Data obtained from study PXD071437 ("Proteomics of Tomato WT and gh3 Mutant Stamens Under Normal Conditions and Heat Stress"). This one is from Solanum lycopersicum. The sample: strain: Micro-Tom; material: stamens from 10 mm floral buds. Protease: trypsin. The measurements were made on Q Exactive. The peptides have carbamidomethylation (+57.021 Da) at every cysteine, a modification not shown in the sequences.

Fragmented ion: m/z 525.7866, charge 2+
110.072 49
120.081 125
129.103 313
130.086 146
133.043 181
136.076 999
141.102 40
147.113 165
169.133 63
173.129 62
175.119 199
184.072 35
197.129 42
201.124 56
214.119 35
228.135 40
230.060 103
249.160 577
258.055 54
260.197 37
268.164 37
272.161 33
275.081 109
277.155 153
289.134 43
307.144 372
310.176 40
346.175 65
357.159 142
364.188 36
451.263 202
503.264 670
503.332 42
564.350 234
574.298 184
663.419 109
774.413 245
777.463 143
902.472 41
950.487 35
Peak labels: 147.113 -> y1, 307.144 -> y2, 503.264 -> y4, 574.298 -> y5, 774.413 -> y7, 277.155 -> b2, 364.188 -> b3, 129.103 -> y1-H2O, 130.086 -> y1-NH3, 289.134 -> y2-H2O, 346.175 -> b3-H2O, 249.160 -> a2, 169.133 -> int PV-CO, 173.129 -> int SL-CO, 197.129 -> int PV, 201.124 -> int SL, 268.164 -> int APV, 272.161 -> int SLA, 357.159 -> int PVC, 133.043 -> imm. C(cam), 136.076 -> imm. Y
ID: LYSLAPVCK (firm, 99%)
Modified residues: only the fixed ones | Chemical formula: C48H79N11O13S | Calculated monoisotopic mass: 1049.5580 Da | Error: +0.7 ppm | Matched intensity: 73% | Backbone bonds with an ion: 6 of 8 | Source protein: Uncharacterized protein (LOC101251452, A0A3Q7G9H2) | Protein positions: 99-107 | Order taken from the database: L1-Y2, P6-V7
Probable second peptide in the scan: CNNVLYLR/2 at m/z 526.27, with 175.119 -> y1, 275.081 -> b2, 451.263 -> y3, 564.350 -> y4, 663.419 -> y5, 777.463 -> y6